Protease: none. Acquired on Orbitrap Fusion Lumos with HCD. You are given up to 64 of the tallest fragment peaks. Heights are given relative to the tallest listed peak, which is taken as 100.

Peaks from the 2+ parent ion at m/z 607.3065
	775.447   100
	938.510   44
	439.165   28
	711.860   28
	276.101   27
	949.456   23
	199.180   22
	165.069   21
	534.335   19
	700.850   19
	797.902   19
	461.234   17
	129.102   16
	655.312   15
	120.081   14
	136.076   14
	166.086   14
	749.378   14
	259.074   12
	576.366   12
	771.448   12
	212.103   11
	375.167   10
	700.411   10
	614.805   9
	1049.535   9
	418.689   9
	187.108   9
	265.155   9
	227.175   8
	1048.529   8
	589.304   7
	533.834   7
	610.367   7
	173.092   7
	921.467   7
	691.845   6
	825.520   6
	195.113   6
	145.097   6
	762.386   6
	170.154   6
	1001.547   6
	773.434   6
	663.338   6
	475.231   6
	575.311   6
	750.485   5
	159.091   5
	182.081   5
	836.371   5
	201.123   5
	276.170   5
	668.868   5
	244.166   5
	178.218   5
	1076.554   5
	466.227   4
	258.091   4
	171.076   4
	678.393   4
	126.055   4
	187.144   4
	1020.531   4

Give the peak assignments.
* 775.447 = y7
* 938.510 = y8
* 439.165 = b3
* 276.101 = b2
* 949.456 = b8
* 120.081 = immonium F
* 136.076 = immonium Y
* 166.086 = y1
* 259.074 = b2-NH3
* 212.103 = b2-CH4SO
* 375.167 = b3-CH4SO
* 1049.535 = y9-NH3
* 418.689 = b7 2+
* 265.155 = y2
* 1048.529 = b9
* 610.367 = int PGRSLV
* 921.467 = a8
* 475.231 = b8 2+
* 836.371 = b7
* 201.123 = int SL
* 466.227 = b8-H2O 2+
* 258.091 = b2-H2O
* 678.393 = y6
* 1020.531 = a9

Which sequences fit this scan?
M(ox)QYPGRSLVF (prob. 0.99)

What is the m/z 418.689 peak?
What appears at m/z 418.689 is b7 2+, namely the first 7 residues (MQYPGRS), charge 2+.

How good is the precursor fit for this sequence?
The m/z should be 607.3053 in theory, so the error is +1.9 ppm.

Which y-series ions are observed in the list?
y1, y2, y6, y7 and y8.

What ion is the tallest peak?
m/z 775.447 is y7: the last 7 residues (PGRSLVF), charge 1+.